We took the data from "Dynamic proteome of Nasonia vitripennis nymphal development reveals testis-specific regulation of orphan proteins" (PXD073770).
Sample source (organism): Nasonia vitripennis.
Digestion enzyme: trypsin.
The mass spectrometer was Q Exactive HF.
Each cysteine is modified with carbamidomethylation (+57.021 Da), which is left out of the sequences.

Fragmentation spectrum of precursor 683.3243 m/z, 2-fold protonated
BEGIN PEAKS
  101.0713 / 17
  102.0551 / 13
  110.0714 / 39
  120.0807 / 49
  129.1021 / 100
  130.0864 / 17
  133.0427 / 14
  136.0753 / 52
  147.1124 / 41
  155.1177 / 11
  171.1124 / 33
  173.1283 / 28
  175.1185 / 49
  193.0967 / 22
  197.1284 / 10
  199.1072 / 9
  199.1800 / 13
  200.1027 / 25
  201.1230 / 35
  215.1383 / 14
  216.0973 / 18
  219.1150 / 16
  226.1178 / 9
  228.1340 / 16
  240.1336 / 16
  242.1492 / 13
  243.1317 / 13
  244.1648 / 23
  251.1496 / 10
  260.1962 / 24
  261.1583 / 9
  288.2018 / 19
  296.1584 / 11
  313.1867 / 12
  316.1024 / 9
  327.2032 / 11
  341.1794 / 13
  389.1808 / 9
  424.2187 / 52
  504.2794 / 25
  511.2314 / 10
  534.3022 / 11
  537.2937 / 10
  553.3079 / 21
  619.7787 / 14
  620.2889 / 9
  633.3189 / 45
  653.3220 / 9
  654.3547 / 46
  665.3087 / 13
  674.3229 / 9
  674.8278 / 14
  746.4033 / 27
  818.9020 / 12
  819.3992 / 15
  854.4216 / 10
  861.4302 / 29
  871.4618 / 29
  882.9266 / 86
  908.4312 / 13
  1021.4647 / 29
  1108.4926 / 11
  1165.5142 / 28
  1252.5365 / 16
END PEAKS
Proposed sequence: LSGSCDIESELR
Match confidence: 90%
Explained intensity: 27%
Residues whose order the peaks leave open: S9-E10
Peaks accounted for: 102.0551 is immonium E, 133.0427 is immonium C(cam), 173.1283 is a2, 175.1185 is y1, 201.1230 is b2, 240.1336 is b3-H2O, 288.2018 is y2, 504.2794 is y4, 511.2314 is y8++, 633.3189 is y5, 746.4033 is y6, 861.4302 is y7, 1021.4647 is y8, 1108.4926 is y9, 1165.5142 is y10, 1252.5365 is y11